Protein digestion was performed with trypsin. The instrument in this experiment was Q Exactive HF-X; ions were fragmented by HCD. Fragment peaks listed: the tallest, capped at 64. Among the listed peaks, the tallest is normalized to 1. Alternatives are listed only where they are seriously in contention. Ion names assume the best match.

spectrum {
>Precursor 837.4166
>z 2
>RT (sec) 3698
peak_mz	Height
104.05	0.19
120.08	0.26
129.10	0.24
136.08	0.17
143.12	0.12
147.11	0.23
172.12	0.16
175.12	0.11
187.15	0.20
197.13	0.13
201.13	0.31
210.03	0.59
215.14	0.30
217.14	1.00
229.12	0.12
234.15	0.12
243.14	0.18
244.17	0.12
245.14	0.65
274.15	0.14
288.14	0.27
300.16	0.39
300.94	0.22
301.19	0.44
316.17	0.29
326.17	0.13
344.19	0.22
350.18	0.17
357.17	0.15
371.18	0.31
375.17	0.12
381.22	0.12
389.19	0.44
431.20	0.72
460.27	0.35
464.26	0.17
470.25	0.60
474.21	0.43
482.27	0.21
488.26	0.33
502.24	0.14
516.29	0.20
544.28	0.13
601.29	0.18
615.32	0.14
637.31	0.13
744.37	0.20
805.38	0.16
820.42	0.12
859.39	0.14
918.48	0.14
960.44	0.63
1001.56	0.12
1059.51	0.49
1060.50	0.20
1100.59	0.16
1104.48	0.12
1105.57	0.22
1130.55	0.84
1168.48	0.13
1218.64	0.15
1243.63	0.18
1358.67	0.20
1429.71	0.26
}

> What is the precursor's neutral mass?
1672.819 Da. Working: subtract the proton mass 1.00728 from the m/z, then multiply by 2.

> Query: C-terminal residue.
Lysine [K].

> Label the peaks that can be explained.
147.11 → y1
234.15 → y2
381.22 → y3
482.27 → y4
744.37 → y6
859.39 → y7
960.44 → y8
1059.51 → y9
1130.55 → y10
1243.63 → y11
1358.67 → y12
1429.71 → y13
245.14 → b2
316.17 → b3
431.20 → b4
544.28 → b5
615.32 → b6
129.10 → y1-H2O
464.26 → y4-H2O
217.14 → a2
516.29 → a5
201.13 → int. VT
229.12 → int. DI
300.16 → int. LAD
104.05 → imm M
120.08 → imm F

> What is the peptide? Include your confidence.
#1 MLADIAVTDFDTFSK, 0.99

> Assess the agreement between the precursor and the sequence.
Against the calculated m/z of 837.4082, the error is +10.0 ppm.

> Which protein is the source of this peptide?
Large ribosomal subunit protein bL20 (rplT, A0AB35FYJ0, Leuconostoc gelidum), residues 93 to 107.

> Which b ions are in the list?
b2, b3, b4, b5 and b6.